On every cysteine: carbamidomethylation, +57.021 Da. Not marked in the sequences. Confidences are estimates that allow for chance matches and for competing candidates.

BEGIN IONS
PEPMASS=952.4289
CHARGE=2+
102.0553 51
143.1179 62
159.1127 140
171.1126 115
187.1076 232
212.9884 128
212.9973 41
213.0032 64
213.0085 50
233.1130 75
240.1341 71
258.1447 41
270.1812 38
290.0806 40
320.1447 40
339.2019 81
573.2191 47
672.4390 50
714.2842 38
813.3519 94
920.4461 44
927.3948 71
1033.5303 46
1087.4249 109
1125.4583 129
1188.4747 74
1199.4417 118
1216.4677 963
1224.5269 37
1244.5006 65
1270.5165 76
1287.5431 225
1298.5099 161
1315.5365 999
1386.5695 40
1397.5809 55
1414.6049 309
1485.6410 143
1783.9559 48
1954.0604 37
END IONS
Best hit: ANEFHDVNCEVVAVSVD - firm
Mods: only the fixed ones; Theoretical neutral mass: 1902.8418 Da; Error: +0.8 ppm; Intensity explained: 81%; Cleavages seen: 10 of 16; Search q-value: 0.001; From protein: Thioredoxin-dependent peroxide reductase, mitochondrial (PRDX3, P30048); Location: 119-135; Protein's organism: Homo sapiens; Neutral mass: 1902.843 Da
Explained peaks:
- 233.11: y2
- 320.14: y3
- 714.28: b6
- 813.35: b7
- 927.39: b8
- 1087.42: b9
- 1216.47: b10
- 1315.54: b11
- 1414.60: b12
- 1485.64: b13
- 1199.44: b10-NH3
- 1298.51: b11-NH3
- 1397.58: b12-NH3
- 1188.47: a10
- 1287.54: a11
- 143.12: int VA-CO
- 159.11: int VS-CO
- 171.11: int VA
- 187.11: int VS
- 240.13: int AVS-H2O
- 258.14: int AVS
- 270.18: int VVA
- 290.08: int CE
- 102.06: E immonium

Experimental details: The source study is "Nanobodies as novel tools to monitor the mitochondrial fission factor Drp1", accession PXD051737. The sample was obtained from Homo sapiens. Conditions of this sample: strain: U2OS; material: cell lysate pull-down (bound fraction); extract: nanotrap immunoprecipitation. The proteins had been digested by trypsin. Mass spectrometer: Q Exactive HF. The software merged each recognised isotope cluster into one peak at charge 1.